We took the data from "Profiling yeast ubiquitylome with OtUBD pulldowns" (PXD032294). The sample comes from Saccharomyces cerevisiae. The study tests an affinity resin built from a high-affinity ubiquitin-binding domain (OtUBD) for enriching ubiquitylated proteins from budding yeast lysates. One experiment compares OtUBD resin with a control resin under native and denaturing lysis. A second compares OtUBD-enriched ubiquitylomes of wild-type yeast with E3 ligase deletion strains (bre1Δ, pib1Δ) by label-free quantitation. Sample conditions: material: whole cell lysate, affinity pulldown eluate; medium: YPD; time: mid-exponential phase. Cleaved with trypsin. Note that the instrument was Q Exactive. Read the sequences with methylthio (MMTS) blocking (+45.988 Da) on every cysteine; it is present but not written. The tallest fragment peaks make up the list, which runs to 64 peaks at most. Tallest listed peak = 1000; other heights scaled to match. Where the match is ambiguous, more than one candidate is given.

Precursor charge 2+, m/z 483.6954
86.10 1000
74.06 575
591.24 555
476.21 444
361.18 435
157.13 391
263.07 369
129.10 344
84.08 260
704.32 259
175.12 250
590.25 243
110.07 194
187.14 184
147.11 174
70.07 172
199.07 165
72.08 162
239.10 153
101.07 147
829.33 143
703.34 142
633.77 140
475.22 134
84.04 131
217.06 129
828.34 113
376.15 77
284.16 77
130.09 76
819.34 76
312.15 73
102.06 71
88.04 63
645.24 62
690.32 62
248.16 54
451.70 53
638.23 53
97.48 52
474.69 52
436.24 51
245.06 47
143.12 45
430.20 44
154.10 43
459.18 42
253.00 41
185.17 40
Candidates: {"M[+15.9949]DLDN[+0.9840]GER": "very high, 99%"}
Mods: oxidation on M1 and deamidation on N5; Share of listed intensity explained: 48%; Bonds covered: 6 of 7; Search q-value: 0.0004; Taxon: Saccharomyces cerevisiae; Observed mass: 965.376 Da; Order not fixed by the main ion series: G6-E7
Peaks accounted for:
86.10 1000 <L/I immonium>
74.06 575 <?>
591.24 555 <y5>
476.21 444 <y4>
361.18 435 <y3>
157.13 391 <?>
263.07 369 <b2>
129.10 344 <?>
84.08 260 <?>
704.32 259 <y6>
175.12 250 <y1>
590.25 243 <?>
110.07 194 <?>
187.14 184 <?>
147.11 174 <?>
70.07 172 <?>
199.07 165 <b2-CH4SO>
72.08 162 <?>
239.10 153 <?>
101.07 147 <?>
829.33 143 <?>
703.34 142 <?>
633.77 140 <?>
475.22 134 <?>
84.04 131 <E-H2O immonium>
217.06 129 <?>
828.34 113 <?>
376.15 77 <b3>
284.16 77 <?>
130.09 76 <?>
819.34 76 <y7>
312.15 73 <b3-CH4SO>
102.06 71 <E immonium>
88.04 63 <D immonium>
645.24 62 <?>
690.32 62 <?>
248.16 54 <?>
451.70 53 <prec-CH4SO²⁺>
638.23 53 <?>
97.48 52 <?>
474.69 52 <prec-H2O²⁺>
436.24 51 <?>
245.06 47 <b2-H2O>
143.12 45 <?>
430.20 44 <?>
154.10 43 <?>
459.18 42 <y4-NH3>
253.00 41 <?>
185.17 40 <?>